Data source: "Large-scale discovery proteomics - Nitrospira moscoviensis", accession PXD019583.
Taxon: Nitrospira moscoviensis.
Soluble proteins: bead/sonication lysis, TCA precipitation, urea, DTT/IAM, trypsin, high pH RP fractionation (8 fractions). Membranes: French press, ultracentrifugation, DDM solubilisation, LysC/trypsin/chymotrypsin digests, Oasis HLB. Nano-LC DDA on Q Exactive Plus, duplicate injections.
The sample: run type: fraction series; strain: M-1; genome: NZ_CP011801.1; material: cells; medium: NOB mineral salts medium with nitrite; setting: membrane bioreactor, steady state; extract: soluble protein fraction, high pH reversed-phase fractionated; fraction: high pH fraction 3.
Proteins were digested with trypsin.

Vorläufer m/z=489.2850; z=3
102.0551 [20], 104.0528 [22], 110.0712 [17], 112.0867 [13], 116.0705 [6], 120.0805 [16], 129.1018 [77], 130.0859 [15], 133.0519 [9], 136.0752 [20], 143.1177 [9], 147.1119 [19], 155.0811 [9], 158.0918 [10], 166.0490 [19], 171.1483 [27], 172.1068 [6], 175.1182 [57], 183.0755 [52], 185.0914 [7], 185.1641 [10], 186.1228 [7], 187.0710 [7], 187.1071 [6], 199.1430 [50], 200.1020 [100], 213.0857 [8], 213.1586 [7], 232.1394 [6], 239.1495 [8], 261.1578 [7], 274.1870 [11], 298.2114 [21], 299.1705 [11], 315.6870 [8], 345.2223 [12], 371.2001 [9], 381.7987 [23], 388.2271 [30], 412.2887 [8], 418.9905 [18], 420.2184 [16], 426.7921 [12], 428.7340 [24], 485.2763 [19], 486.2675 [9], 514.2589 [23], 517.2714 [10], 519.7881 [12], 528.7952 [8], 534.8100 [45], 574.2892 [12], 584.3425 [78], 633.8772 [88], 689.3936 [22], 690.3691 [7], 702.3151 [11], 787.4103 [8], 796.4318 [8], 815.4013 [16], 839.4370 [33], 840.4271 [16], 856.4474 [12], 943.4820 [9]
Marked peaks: y1 = 175.12 | y2 = 232.14 | y3 = 345.22 | y5(2+) = 315.69 | y7(2+) = 428.73 | y8(2+) = 485.28 | y9(2+) = 534.81 | y10(2+) = 584.34 | y11(2+) = 633.88 | b2 = 200.10 | b3 = 299.17 | y1-NH3 = 158.09 | y6-H2O(2+) = 371.20 | y7-NH3 = 839.44 | y7-NH3(2+) = 420.22 | y12-NH3(2+) = 689.39 | b2-NH3 = 183.08 | a2 = 172.11 | internal VV-CO = 171.15 | internal VI-CO = 185.16 | internal VV = 199.14 | internal VI = 213.16 | internal VVV = 298.21 | Imm-E = 102.06 | Imm-R-NH3 = 112.09
Candidates, best first:
#1 AQVVVIPERELGR, very strong, 99%
PTMs: none
Elemental formula: C64H112N20O19
Precursor mass error: -5.5 ppm
Cleavages seen: 9 of 12
Protein match: Large ribosomal subunit protein uL4 (rplD, A0A0K2G9L7)
Species: Nitrospira moscoviensis
Probably mixed in: VREEMGIKLPDNGENVR/4 at m/z 489.75, with y2 = 274.19 | y3 = 388.23 | b4 = 514.26 | y4 = 517.27 | y5 = 574.29 | b7 = 815.40